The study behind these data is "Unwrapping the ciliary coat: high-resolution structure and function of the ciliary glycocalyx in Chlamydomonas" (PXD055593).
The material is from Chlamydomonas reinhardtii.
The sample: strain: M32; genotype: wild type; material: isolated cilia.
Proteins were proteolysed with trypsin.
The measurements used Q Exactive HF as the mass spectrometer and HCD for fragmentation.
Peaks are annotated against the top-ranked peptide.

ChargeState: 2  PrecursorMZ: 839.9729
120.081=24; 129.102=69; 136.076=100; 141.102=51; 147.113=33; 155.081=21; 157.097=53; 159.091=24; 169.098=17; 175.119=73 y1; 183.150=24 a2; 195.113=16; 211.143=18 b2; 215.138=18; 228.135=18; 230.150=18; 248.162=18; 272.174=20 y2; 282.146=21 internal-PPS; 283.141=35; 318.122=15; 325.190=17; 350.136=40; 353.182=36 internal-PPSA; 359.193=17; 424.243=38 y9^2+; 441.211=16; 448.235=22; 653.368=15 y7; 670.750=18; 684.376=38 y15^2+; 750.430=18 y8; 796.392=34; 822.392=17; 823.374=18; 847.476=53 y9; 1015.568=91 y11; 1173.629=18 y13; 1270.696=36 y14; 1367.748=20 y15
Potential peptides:
- LPTPPSAPAPPPAAAAPR, 0.99
Modified residues: none
Theoretical neutral mass: 1677.9202 Da
Share of listed intensity explained: 42%
Bonds covered: 10 of 17
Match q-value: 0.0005
Protein: Guanylate kinase 1 (CHLRE_08g377350v5, A0A2K3DHS7)
Residues: 962-979
Observed mass: 1677.931 Da
Residues whose order the peaks leave open: L1-P2, S6-A7, P8-A9, P12-A16